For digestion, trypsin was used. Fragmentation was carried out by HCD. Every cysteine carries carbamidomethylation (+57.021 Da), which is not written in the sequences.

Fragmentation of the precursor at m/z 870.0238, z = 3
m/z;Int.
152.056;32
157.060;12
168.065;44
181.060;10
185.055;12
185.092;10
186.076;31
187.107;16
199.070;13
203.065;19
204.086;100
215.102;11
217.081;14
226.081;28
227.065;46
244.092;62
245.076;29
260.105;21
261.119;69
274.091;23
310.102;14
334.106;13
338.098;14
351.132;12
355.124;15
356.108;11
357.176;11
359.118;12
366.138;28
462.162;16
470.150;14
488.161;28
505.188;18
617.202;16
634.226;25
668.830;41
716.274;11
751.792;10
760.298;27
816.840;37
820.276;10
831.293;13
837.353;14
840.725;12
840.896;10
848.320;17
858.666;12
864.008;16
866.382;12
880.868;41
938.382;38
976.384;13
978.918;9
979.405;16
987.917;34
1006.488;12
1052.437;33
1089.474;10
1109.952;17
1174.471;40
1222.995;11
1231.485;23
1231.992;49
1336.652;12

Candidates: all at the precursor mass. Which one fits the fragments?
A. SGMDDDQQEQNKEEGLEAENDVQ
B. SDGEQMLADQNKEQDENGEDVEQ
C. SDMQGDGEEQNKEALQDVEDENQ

C, SDMQGDGEEQNKEALQDVEDENQ. The counts of b and y ions that match are 2 for A, 2 for B and 18 for C.

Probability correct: 0.99
Explained peaks: y2 261.119, y2-NH3 244.092, b22(2+) M+1 1231.992, int ED-H2O 227.065, b16(2+) 880.868, b21(2+) 1174.471, b17(2+) 938.382, b15(2+) 816.840, b18(2+) 987.917, b19(2+) 1052.437, int ED 245.076, y4-NH3 488.161, b14(2+) 760.298, b22(2+) 1231.485, int MQ 260.105, b2 203.065, y4 505.188, y7 848.320, b20(2+) 1109.952, int DV-CO 187.107, y5-NH3 617.202, b4 462.162, b18-NH3(2+) 979.405, int ED-CO 217.081, y8 976.384, y7-NH3 831.293, b3 334.106, b2-H2O 185.055, int DEN 359.118, int DV 215.102, y6-NH3 716.274, int LQD 357.176, y9 1089.474, b8 820.276, b14-NH3(2+) 751.792, b18-H2O(2+) 978.918